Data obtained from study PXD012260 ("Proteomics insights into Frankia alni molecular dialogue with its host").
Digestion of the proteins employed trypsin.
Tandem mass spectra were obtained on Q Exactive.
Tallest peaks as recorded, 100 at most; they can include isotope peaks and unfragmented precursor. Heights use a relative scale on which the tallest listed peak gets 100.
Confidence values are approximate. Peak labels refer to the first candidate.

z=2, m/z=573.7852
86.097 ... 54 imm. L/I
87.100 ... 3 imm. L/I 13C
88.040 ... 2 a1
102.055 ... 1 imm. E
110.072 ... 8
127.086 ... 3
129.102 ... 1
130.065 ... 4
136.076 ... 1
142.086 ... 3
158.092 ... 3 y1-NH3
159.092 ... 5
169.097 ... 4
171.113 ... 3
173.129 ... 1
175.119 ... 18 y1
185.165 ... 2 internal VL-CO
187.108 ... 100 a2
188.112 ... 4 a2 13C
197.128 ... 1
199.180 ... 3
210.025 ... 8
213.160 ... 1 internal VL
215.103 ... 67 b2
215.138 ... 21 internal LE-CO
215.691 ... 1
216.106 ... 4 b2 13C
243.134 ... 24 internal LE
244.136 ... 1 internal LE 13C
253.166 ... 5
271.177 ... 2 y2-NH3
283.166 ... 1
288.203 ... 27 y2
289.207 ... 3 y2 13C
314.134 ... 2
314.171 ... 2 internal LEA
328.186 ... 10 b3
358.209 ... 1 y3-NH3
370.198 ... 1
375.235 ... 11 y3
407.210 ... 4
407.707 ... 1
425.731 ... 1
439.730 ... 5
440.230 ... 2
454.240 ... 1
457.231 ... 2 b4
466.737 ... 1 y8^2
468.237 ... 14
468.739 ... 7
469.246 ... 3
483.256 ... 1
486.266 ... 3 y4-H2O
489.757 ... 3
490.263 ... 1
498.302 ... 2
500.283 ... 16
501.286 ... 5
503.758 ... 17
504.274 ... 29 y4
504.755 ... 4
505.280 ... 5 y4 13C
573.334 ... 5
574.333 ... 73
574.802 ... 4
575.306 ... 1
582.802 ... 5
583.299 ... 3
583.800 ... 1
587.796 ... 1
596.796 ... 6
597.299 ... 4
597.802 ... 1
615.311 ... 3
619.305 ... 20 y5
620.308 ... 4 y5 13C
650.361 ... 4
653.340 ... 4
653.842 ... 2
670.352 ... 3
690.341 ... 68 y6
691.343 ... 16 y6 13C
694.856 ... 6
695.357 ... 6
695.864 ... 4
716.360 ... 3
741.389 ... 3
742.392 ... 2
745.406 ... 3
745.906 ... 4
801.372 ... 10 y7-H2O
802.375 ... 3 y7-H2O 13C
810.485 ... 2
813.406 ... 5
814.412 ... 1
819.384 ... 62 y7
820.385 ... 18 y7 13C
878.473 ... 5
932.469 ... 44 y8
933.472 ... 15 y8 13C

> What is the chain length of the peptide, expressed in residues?
Residues: 10.

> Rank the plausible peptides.
DVLEADESLR - 99%

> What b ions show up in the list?
b2, b3 and b4.